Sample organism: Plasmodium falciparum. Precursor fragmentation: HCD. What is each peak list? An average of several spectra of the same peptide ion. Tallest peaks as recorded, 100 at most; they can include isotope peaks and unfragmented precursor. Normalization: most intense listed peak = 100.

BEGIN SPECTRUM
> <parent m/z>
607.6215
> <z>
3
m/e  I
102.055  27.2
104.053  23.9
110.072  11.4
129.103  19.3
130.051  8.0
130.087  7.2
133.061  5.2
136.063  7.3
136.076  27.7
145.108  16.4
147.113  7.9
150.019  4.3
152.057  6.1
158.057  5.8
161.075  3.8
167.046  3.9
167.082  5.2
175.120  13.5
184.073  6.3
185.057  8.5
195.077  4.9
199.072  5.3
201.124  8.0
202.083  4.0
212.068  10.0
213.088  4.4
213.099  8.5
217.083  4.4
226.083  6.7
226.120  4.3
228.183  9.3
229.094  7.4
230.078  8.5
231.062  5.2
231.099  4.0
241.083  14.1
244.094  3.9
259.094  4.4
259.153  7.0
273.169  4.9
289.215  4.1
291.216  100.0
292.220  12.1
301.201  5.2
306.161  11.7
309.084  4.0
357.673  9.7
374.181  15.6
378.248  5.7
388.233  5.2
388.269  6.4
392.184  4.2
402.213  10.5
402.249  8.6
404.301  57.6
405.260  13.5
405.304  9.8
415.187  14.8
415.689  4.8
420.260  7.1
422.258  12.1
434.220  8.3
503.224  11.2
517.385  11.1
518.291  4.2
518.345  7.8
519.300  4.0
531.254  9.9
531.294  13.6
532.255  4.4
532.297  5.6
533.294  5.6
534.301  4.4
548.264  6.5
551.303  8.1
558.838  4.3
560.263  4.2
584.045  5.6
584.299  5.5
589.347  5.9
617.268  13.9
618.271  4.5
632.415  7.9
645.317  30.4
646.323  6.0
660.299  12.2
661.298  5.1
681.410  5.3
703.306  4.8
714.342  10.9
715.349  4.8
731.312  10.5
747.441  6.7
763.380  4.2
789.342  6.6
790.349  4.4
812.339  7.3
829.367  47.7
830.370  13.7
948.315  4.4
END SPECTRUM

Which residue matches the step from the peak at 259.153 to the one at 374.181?
For a gap of 115.028, the match is aspartate (D), with residue mass 115.027.

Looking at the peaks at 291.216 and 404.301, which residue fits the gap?
Taking the difference yields 113.085, in agreement with leucine or isoleucine (L/I), residue mass 113.084.

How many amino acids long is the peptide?
Its length is 13 residues.

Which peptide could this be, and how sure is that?
(+144.10)-NDENNNNDDDILK(+144.10)
Certainty: 99%

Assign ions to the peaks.
291.216 [y1], 404.301 [y2], 517.385 [y3], 632.415 [y4], 747.441 [y5], 259.153 [b1], 374.181 [b2], 503.224 [b3], 617.268 [b4], 731.312 [b5], 703.306 [a5], 102.055 [immonium E], 145.108 [tag ion], 292.220 [y1 13C], 405.304 [y2 13C], 618.271 [b4 13C]